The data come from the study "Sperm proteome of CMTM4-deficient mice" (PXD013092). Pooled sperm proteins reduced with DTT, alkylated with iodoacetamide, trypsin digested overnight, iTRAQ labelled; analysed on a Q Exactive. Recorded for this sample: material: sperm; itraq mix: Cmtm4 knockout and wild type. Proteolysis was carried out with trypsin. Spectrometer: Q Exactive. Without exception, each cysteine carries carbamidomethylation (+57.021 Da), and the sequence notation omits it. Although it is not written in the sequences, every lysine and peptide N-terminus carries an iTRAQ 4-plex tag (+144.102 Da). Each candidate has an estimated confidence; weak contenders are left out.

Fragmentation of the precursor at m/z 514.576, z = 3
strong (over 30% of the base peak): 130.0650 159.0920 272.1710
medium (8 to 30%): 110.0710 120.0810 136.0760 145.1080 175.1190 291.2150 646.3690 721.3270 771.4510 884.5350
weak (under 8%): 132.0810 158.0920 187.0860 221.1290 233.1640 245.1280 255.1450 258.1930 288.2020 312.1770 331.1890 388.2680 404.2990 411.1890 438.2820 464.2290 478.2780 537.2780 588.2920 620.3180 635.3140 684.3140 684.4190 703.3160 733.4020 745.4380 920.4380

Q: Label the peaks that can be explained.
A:
120.0810  imm F
145.1080  intact tag
158.0920  y1-NH3
159.0920  imm W
175.1190  y1
255.1450  y2-NH3
272.1710  y2
331.1890  b1
588.2920  b4-H2O
635.3140  y5
703.3160  b5-H2O
721.3270  b5

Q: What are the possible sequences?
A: WTSSDWTFDPR [99%]

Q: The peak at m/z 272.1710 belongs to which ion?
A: The annotation at m/z 272.1710 is y2, which stands for the last 2 residues (PR), charge 1+.